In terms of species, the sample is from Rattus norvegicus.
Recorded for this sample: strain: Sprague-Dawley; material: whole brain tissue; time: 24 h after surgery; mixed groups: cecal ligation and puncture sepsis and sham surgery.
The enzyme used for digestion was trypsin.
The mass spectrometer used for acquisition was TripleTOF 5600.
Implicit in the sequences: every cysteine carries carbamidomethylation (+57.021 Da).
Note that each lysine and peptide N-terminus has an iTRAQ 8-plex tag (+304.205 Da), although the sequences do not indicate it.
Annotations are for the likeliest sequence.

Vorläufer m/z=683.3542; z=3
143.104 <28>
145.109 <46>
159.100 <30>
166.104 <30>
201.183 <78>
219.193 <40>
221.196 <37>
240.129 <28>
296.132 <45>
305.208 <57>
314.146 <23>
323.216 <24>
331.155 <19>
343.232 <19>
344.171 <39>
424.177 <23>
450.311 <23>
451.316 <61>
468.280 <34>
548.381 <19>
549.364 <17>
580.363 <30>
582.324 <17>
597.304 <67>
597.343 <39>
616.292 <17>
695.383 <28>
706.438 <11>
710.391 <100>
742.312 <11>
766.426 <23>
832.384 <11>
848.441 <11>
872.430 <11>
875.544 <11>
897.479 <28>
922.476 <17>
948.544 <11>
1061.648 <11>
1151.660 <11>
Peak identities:
mz,ion
451.32,y1 +K
580.36,y2 +E
695.38,y3 +D
766.43,y4 +A
897.48,y5 +M
468.28,b1 +Y
710.39,b3 +EI
922.48,b5 +PD
Match: YEIPDTQMADEK
Confidence: 0.99
Alternative assignments: none in contention
PTMs: only the fixed ones
Calculated mass: 2047.0393 Da
Precursor mass error: +0.7 ppm
Explained intensity: 27%
Species: Rattus norvegicus
Precursor neutral mass: 2047.041 Da
Order not fixed by the main ion series: E2-I3, P4-D5, T6-Q7